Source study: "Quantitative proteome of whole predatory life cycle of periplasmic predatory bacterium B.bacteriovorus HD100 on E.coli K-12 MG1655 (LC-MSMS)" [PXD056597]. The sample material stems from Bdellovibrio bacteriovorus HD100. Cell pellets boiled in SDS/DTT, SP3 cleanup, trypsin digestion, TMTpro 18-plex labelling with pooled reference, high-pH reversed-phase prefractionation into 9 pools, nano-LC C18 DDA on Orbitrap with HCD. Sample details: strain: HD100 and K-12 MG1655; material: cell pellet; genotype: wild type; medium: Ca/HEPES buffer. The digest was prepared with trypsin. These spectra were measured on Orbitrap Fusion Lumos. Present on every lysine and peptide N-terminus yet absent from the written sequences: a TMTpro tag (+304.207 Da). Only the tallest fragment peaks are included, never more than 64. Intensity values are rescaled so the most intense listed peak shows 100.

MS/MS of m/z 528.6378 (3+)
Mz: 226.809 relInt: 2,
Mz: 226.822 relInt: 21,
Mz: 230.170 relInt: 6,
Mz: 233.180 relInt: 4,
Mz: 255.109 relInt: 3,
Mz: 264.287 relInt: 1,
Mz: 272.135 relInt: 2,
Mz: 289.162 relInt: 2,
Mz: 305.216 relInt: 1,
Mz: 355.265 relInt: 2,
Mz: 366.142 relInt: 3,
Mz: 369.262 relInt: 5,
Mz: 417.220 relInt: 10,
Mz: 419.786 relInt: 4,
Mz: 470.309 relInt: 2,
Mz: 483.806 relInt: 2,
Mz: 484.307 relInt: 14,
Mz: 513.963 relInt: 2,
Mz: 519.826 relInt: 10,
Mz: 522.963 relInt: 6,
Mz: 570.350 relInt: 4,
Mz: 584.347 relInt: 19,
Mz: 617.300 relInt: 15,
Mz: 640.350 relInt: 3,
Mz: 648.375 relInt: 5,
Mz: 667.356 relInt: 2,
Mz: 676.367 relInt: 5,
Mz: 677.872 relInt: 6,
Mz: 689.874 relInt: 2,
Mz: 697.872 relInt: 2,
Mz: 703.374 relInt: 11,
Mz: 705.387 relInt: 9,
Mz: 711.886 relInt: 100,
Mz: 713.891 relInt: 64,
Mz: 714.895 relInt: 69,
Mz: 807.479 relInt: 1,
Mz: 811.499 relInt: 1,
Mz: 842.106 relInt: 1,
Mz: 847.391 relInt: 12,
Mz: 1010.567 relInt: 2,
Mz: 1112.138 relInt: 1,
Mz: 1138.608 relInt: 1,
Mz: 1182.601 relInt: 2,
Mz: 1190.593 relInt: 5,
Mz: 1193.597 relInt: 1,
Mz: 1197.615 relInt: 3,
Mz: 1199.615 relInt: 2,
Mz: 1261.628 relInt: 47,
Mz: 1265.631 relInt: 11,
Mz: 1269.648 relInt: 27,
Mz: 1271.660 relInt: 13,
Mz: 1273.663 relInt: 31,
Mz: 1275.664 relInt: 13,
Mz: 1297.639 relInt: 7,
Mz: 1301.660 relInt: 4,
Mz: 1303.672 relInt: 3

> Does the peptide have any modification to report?
Negative.

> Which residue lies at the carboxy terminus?
It is arginine (R).

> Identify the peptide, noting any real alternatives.
KTEAEQNR [0.99]

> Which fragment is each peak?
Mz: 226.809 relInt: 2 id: n/a,
Mz: 226.822 relInt: 21 id: n/a,
Mz: 230.170 relInt: 6 id: n/a,
Mz: 233.180 relInt: 4 id: n/a,
Mz: 255.109 relInt: 3 id: n/a,
Mz: 264.287 relInt: 1 id: n/a,
Mz: 272.135 relInt: 2 id: y2-NH3,
Mz: 289.162 relInt: 2 id: y2,
Mz: 305.216 relInt: 1 id: whole tag,
Mz: 355.265 relInt: 2 id: n/a,
Mz: 366.142 relInt: 3 id: n/a,
Mz: 369.262 relInt: 5 id: b1^2+,
Mz: 417.220 relInt: 10 id: y3,
Mz: 419.786 relInt: 4 id: b2^2+,
Mz: 470.309 relInt: 2 id: n/a,
Mz: 483.806 relInt: 2 id: n/a,
Mz: 484.307 relInt: 14 id: b3^2+,
Mz: 513.963 relInt: 2 id: n/a,
Mz: 519.826 relInt: 10 id: b4^2+,
Mz: 522.963 relInt: 6 id: p-NH3^3+,
Mz: 570.350 relInt: 4 id: n/a,
Mz: 584.347 relInt: 19 id: b5^2+,
Mz: 617.300 relInt: 15 id: y5,
Mz: 640.350 relInt: 3 id: n/a,
Mz: 648.375 relInt: 5 id: b6^2+,
Mz: 667.356 relInt: 2 id: n/a,
Mz: 676.367 relInt: 5 id: n/a,
Mz: 677.872 relInt: 6 id: n/a,
Mz: 689.874 relInt: 2 id: n/a,
Mz: 697.872 relInt: 2 id: n/a,
Mz: 703.374 relInt: 11 id: n/a,
Mz: 705.387 relInt: 9 id: n/a,
Mz: 711.886 relInt: 100 id: n/a,
Mz: 713.891 relInt: 64 id: n/a,
Mz: 714.895 relInt: 69 id: n/a,
Mz: 807.479 relInt: 1 id: n/a,
Mz: 811.499 relInt: 1 id: n/a,
Mz: 842.106 relInt: 1 id: n/a,
Mz: 847.391 relInt: 12 id: y7,
Mz: 1010.567 relInt: 2 id: n/a,
Mz: 1112.138 relInt: 1 id: n/a,
Mz: 1138.608 relInt: 1 id: n/a,
Mz: 1182.601 relInt: 2 id: n/a,
Mz: 1190.593 relInt: 5 id: n/a,
Mz: 1193.597 relInt: 1 id: n/a,
Mz: 1197.615 relInt: 3 id: n/a,
Mz: 1199.615 relInt: 2 id: n/a,
Mz: 1261.628 relInt: 47 id: n/a,
Mz: 1265.631 relInt: 11 id: n/a,
Mz: 1269.648 relInt: 27 id: n/a,
Mz: 1271.660 relInt: 13 id: n/a,
Mz: 1273.663 relInt: 31 id: n/a,
Mz: 1275.664 relInt: 13 id: n/a,
Mz: 1297.639 relInt: 7 id: n/a,
Mz: 1301.660 relInt: 4 id: n/a,
Mz: 1303.672 relInt: 3 id: n/a

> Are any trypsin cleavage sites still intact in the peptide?
The peptide has 1, after K1.